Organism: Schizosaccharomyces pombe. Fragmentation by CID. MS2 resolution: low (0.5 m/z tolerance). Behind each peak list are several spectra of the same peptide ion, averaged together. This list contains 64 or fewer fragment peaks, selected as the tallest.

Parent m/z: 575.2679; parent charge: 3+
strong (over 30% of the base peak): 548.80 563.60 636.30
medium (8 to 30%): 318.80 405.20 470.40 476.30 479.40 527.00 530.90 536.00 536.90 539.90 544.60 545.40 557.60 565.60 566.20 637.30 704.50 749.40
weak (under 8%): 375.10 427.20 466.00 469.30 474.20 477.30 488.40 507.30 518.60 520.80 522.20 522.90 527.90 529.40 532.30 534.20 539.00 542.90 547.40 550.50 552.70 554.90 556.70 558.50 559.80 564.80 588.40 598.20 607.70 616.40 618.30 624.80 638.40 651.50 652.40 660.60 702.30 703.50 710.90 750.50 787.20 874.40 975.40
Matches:
#1 YVHC[Carbamidomethyl]LNSTLC[Carbamidomethyl]ATER: secure
Mods: carbamidomethylation on C4 and carbamidomethylation on C10
Formula: C71H114N22O24S2
Theoretical neutral mass: 1722.7818 Da
Explained intensity: 35%
Backbone bonds with an ion: 7 of 13
Protein's organism: Schizosaccharomyces pombe
Order not shown by the fragments: Y1-N6, E13-R14
Assigned peaks: 318.80 = y5++; 405.20 = y3; 469.30 = y8++; 476.30 = y4; 477.30 = y4 13C; 479.40 = b8-H2O++; 536.00 = b9-H2O++; 544.60 = b9++; 618.30 = y5-H2O; 636.30 = y5; 637.30 = y5 13C; 710.90 = b12++; 749.40 = y6; 750.50 = y6 13C; 874.40 = b7; 975.40 = b8